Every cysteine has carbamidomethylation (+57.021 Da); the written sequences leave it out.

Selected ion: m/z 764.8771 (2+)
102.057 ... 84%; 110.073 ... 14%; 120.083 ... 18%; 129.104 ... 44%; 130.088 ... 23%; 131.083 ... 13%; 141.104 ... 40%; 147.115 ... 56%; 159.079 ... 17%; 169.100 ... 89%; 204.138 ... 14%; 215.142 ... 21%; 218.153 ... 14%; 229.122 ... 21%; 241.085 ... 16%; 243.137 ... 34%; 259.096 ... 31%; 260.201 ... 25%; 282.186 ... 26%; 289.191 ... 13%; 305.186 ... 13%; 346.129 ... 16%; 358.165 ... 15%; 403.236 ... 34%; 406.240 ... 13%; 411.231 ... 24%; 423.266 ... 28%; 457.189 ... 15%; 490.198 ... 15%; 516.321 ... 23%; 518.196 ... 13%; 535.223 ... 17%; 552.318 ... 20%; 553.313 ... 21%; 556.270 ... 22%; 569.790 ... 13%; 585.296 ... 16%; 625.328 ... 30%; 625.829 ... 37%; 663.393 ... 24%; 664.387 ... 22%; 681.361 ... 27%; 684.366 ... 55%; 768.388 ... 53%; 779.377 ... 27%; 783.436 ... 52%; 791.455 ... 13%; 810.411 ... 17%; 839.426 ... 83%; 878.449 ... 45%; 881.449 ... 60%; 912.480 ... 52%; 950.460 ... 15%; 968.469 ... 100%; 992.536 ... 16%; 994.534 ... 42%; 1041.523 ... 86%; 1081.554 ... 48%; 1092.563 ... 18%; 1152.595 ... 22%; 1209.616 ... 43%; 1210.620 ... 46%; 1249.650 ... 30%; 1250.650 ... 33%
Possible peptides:
#1 SADNFIAEQFTTGK: 99%
Elemental formula: C67H101N17O24
Monoisotopic mass: 1527.7205 Da
Bonds covered: 9 of 13
Residues whose order the peaks leave open: S1-A2, D3-F5, Q9-F10
Assignments:
102.057 ... 84% (immonium E); 110.073 ... 14% (?); 120.083 ... 18% (immonium F); 129.104 ... 44% (y1-H2O); 130.088 ... 23% (y1-NH3); 131.083 ... 13% (a2); 141.104 ... 40% (?); 147.115 ... 56% (y1); 159.079 ... 17% (b2); 169.100 ... 89% (?); 204.138 ... 14% (y2); 215.142 ... 21% (?); 218.153 ... 14% (?); 229.122 ... 21% (?); 241.085 ... 16% (?); 243.137 ... 34% (?); 259.096 ... 31% (?); 260.201 ... 25% (?); 282.186 ... 26% (?); 289.191 ... 13% (?); 305.186 ... 13% (y3); 346.129 ... 16% (?); 358.165 ... 15% (?); 403.236 ... 34% (?); 406.240 ... 13% (y4); 411.231 ... 24% (?); 423.266 ... 28% (?); 457.189 ... 15% (?); 490.198 ... 15% (?); 516.321 ... 23% (?); 518.196 ... 13% (b5-NH3); 535.223 ... 17% (b5); 552.318 ... 20% (?); 553.313 ... 21% (?); 556.270 ... 22% (?); 569.790 ... 13% (?); 585.296 ... 16% (?); 625.328 ... 30% (?); 625.829 ... 37% (?); 663.393 ... 24% (?); 664.387 ... 22% (?); 681.361 ... 27% (y6); 684.366 ... 55% (?); 768.388 ... 53% (?); 779.377 ... 27% (?); 783.436 ... 52% (?); 791.455 ... 13% (?); 810.411 ... 17% (y7); 839.426 ... 83% (?); 878.449 ... 45% (?); 881.449 ... 60% (y8); 912.480 ... 52% (?); 950.460 ... 15% (?); 968.469 ... 100% (?); 992.536 ... 16% (?); 994.534 ... 42% (y9); 1041.523 ... 86% (?); 1081.554 ... 48% (?); 1092.563 ... 18% (?); 1152.595 ... 22% (?); 1209.616 ... 43% (?); 1210.620 ... 46% (?); 1249.650 ... 30% (?); 1250.650 ... 33% (?)
Probably mixed in: KPTEEVVEEPAIEASEEYLK [z=3] - y2 260.201 | y3 423.266 | b5 585.296 | b6 684.366 | y6 768.388 | b7 783.436 | y7 839.426 | b8 912.480 | y8 968.469 | b9 1041.523 | y9 1081.554 | y10 1152.595 | b11 1209.616 | y11 1249.650

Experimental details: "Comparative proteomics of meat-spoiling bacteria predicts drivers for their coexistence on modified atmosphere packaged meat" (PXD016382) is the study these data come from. Sample details: material: bacterial cells; medium: meat simulation medium; time: exponential growth phase. Enzyme used for proteolysis: trypsin. The measurements used Q Exactive HF-X as the mass spectrometer and HCD for fragmentation.